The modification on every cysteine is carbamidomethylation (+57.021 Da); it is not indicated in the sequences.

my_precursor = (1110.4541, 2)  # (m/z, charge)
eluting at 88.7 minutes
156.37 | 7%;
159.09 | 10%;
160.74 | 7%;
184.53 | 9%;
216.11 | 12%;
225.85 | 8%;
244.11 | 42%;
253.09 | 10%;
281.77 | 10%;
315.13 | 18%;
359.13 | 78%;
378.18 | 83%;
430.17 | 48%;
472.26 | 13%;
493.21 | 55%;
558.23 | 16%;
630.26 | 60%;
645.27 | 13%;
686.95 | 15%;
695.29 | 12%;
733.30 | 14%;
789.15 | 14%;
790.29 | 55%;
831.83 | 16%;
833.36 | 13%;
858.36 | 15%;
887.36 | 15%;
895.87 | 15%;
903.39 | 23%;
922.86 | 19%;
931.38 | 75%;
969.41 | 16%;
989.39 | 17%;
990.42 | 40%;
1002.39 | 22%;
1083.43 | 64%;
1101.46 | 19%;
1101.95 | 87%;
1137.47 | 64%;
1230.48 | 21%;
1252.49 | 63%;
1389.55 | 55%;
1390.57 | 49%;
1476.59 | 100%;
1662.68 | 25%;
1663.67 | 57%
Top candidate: GWDAQWSHDFSLCHDCAK (confidence 0.99)
Elemental formula: C96H130N28O30S2
Calculated monoisotopic mass: 2218.8949 Da
Mass error: -0.6 ppm
Explained intensity: 80%
Cleavages seen: 14 of 17
Protein match: Histone-lysine N-methyltransferase 2A (KMT2A, Q03164)
Measured neutral mass: 2218.894 Da
Order not shown by the fragments: G1-W2, C16-K18
Ions assigned:
W immonium: 159.09
a2: 216.11
b2: 244.11
HD internal: 253.09
DAQ internal: 315.13
b3: 359.13
y3: 378.18
b4: 430.17
y4: 493.21
b5: 558.23
y5: 630.26
y11++: 695.29
y6: 790.29
y13++: 831.83
y14-NH3++: 887.36
y14++: 895.87
y7: 903.39
y15-NH3++: 922.86
y15++: 931.38
y8: 990.42
b9: 1083.43
parent-H2O++: 1101.46
parent-NH3++: 1101.95
y9: 1137.47
b10: 1230.48
y10: 1252.49
y11: 1389.55
y12: 1476.59
y13: 1662.68

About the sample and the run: The sample under study is from Homo sapiens. Experimental condition: strain: K562; treatment: none (nuclear proteome); extract: nuclear extract, FASP digest; method: label-free, SAX fractionation; fraction: SAX pH 4. Cleavage enzyme: trypsin. Fragmentation = HCD.